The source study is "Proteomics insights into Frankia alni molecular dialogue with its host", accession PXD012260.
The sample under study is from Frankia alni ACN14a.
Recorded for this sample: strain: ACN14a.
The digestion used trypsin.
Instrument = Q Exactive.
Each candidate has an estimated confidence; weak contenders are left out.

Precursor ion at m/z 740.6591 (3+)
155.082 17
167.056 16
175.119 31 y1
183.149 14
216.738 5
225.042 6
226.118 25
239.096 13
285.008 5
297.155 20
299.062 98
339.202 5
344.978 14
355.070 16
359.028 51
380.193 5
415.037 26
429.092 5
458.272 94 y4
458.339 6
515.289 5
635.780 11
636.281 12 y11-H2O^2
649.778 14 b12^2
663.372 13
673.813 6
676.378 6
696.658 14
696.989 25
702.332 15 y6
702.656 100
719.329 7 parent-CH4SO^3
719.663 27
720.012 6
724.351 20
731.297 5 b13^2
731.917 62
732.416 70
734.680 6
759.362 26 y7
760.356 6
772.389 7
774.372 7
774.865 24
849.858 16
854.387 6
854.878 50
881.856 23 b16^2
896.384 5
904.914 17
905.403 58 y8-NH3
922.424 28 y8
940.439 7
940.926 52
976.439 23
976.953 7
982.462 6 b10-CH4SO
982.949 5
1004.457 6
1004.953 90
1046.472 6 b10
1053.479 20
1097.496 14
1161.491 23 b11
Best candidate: RAM[Oxidation]AEAEVGDDHYGEDPSVR
Confidence: 0.90
Not ruled out: none close
Mods: oxidation on M3; Formula: C90H138N28O36S; Theoretical neutral mass: 2218.9549 Da; Intensity explained: 24%; Backbone bonds with an ion: 7 of 19; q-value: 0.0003; Source protein: L-allo-threonine aldolase, PLP-dependent (itaE, Q0RTN8); Taxon: Frankia alni